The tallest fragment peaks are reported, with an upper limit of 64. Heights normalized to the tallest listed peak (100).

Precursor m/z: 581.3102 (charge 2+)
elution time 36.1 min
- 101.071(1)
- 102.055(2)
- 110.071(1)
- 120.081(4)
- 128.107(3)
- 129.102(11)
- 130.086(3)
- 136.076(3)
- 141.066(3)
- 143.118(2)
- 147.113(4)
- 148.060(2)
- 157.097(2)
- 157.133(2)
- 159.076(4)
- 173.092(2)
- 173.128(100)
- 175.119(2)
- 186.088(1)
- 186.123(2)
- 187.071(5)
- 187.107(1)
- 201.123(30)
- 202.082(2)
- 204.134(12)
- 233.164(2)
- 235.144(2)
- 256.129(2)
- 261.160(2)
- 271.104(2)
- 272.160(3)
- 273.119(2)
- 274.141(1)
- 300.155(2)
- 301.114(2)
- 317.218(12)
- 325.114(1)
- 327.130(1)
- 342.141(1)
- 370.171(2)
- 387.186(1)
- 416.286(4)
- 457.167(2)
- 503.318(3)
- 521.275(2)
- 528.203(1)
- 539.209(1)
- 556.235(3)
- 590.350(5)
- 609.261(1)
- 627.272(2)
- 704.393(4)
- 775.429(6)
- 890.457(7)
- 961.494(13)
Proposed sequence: SLADANSSVLGK
Posterior probability: 0.99
Alternative assignments: nothing close
Formula: C48H84N14O19; Precursor error: +1.8 ppm; Matched intensity: 82%; Backbone bonds with an ion: 10 of 11; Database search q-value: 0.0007; Protein match: Chaperonin GroEL 2 (groEL2, Q5N3T6); Residues: 307-318; Protein's organism: Synechococcus sp.; Order taken from the database: S1-L2
Ion assignments: 147.113 (y1 +K), 204.134 (y2 +G), 317.218 (y3 +L), 416.286 (y4 +V), 503.318 (y5 +S), 590.350 (y6 +S), 704.393 (y7 +N), 775.429 (y8 +A), 890.457 (y9 +D), 961.494 (y10 +A), 201.123 (b2 +SL), 272.160 (b3 +A), 387.186 (b4 +D), 129.102 (y1-H2O), 130.086 (y1-NH3), 186.123 (y2-H2O), 187.107 (y2-NH3), 173.128 (a2), 159.076 (AD-CO internal), 186.088 (AN internal), 187.071 (AD internal), 202.082 (NS internal), 256.129 (SSV-H2O internal), 273.119 (ANS internal), 274.141 (SSV internal), 300.155 (LAD internal), 301.114 (DAN internal)

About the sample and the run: Derived from Synechococcus elongatus PCC 7942 = FACHB-805. Conditions of this sample: strain: PCC 7942; material: isolated thylakoid membranes; genotype: wild type; medium: BG11; treatment: growth light (40 µmol photons m-2 s-1); time: 14 days. The proteins had been digested by trypsin. Source instrument: Q Exactive.